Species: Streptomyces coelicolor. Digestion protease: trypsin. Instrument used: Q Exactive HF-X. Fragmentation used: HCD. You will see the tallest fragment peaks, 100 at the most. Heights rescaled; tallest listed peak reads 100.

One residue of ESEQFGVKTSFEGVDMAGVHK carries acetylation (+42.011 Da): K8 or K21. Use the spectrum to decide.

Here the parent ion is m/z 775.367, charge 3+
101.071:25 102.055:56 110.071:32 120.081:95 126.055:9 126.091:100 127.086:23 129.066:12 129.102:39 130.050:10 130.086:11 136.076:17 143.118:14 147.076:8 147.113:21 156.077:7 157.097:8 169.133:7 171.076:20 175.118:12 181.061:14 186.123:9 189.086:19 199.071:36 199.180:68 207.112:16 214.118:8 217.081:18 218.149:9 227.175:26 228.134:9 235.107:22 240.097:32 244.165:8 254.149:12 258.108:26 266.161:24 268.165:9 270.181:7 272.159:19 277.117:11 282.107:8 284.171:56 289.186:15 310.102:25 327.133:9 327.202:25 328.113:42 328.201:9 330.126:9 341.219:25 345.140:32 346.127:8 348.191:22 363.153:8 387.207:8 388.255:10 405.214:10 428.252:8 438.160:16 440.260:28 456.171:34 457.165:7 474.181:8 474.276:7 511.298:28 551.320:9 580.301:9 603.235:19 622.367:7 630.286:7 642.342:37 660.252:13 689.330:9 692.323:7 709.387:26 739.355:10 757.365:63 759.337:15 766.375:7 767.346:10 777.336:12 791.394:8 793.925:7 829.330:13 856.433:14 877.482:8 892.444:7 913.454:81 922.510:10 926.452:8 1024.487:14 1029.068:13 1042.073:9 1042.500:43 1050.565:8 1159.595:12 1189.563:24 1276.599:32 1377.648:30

The modification is assigned to K8: ESEQFGVK[Acetyl]TSFEGVDMAGVHK. Supporting ion data: y2 at 284.171, y7 at 757.365 and y9 at 913.454. Fit: K8, not K21.

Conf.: very strong
Matched peaks: {"147.113": "y1", "284.171": "y2", "440.260": "y4", "511.298": "y5", "642.342": "y6", "757.365": "y7", "856.433": "y8", "913.454": "y9", "1042.500": "y10", "1189.563": "y11", "1276.599": "y12", "1377.648": "y13", "689.330": "y13(2+)", "217.081": "b2", "346.127": "b3", "474.181": "b4", "777.336": "b7", "129.102": "y1-H2O", "130.086": "y1-NH3", "266.161": "y2-H2O", "739.355": "y7-H2O", "1024.487": "y10-H2O", "630.286": "y12-NH3(2+)", "199.071": "b2-H2O", "328.113": "b3-H2O", "456.171": "b4-H2O", "603.235": "b5-H2O", "759.337": "b7-H2O", "102.055": "a1", "189.086": "a2", "129.066": "internal-AG", "157.097": "internal-GV", "207.112": "internal-SF-CO", "228.134": "internal-AGV", "235.107": "internal-SF", "240.097": "internal-EQ-H2O", "244.165": "internal-K[Acetyl]T-CO", "254.149": "internal-K[Acetyl]T-H2O", "258.108": "internal-EQ", "270.181": "internal-VK[Acetyl]", "272.159": "internal-K[Acetyl]T", "277.117": "internal-FE", "327.202": "internal-GVK[Acetyl]", "345.140": "internal-SEQ", "428.252": "internal-GVK[Acetyl]T", "101.071": "immonium Q", "110.071": "immonium H", "120.081": "immonium F", "126.091": "immonium K(ac)-NH3", "143.118": "immonium K(ac)"}